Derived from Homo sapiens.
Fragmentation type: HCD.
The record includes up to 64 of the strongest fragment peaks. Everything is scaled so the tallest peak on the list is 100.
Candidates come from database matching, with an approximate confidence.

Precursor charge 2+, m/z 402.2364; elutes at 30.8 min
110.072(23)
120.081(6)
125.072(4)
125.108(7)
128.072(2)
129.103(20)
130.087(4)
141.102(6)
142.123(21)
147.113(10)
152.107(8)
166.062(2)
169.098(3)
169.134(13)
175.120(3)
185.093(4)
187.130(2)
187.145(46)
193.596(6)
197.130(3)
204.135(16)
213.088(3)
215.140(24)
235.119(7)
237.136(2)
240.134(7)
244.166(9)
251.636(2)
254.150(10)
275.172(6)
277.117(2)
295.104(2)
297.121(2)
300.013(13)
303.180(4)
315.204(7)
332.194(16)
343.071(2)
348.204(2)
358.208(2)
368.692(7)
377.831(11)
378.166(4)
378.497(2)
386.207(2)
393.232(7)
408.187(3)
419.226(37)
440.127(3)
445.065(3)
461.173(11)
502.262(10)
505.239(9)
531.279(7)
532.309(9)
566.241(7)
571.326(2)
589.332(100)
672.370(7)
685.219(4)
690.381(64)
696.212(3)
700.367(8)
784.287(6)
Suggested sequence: LTGLSGAGK, firm, 99%
Mods: none; Calculated monoisotopic mass: 802.4549 Da; Backbone bonds with an ion: 8 of 8; Measured neutral mass: 802.458 Da; Residues the ladder does not order: none
Annotation: y1-H2O = 129.103, y1-NH3 = 130.087, y1 = 147.113, a2 = 187.145, b2-H2O = 197.130, y2 = 204.135, b2 = 215.140, a3 = 244.166, b3-H2O = 254.150, y3 = 275.172, y4 = 332.194, p-H2O++ = 393.232, y5 = 419.226, y6 = 532.309, y7-H2O = 571.326, y7 = 589.332, y8-H2O = 672.370, y8 = 690.381